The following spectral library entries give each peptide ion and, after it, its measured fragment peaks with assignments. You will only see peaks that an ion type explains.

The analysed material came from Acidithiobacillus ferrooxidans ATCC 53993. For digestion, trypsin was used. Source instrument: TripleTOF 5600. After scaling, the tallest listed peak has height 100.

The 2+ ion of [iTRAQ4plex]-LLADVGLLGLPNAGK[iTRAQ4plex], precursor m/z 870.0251
145.110	33	intact tag
258.194	29	b1
291.212	21	y1
348.232	16	y2
419.272	16	y3
442.315	26	b3
533.311	21	y4
557.334	67	b4
630.364	100	y5
656.410	24	b5
713.425	49	b6
743.459	16	y6
798.518	20	a7
800.457	33	y7
826.509	37	b7
913.547	25	y8
996.609	19	b9
1083.645	24	y10
1182.728	18	y11
Confidence in the match: confident

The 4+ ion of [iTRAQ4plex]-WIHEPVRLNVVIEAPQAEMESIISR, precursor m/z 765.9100
110.073	54	imm H
331.190	53	b1
444.271	40	b2
575.342	80	y5
645.356	66	b9 2+
694.885	78	b10 2+
704.378	92	y6
710.370	64	b4
744.425	79	b11 2+
835.425	63	y7
865.487	50	b13 2+
964.463	89	y8
1035.506	100	y9
1163.572	49	y10
1260.623	52	y11
Confidence in the match: confident

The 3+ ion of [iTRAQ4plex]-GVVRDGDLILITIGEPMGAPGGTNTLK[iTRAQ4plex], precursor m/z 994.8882
286.121	17	int. PMG
291.214	18	y1
422.217	20	b7 2+
834.468	18	y7
843.439	42	b7
913.523	28	y8-H2O
931.521	100	y8
956.517	25	b8
1041.601	21	a9
1059.594	26	y10
1069.601	41	b9
1154.694	20	a10
1182.689	96	b10
1190.626	17	y11
1287.666	53	y12
1295.772	19	b11
1378.794	40	b12-H2O
1396.817	16	b12
1473.727	25	y14
1667.954	21	a15
1695.955	56	b15
Confidence in the match: confident

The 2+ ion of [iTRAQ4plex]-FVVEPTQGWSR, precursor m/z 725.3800
264.187	17	a1
292.178	52	b1
363.248	12	a2
391.241	39	b2
488.224	15	y4-NH3
490.314	24	b3
505.259	16	y4
616.292	15	y5-NH3
619.355	39	b4
734.357	13	y6
799.448	18	b6-H2O
831.410	100	y7
960.456	63	y8
1042.484	9	y9-NH3
1059.506	73	y9
1158.590	64	y10
Confidence in the match: confident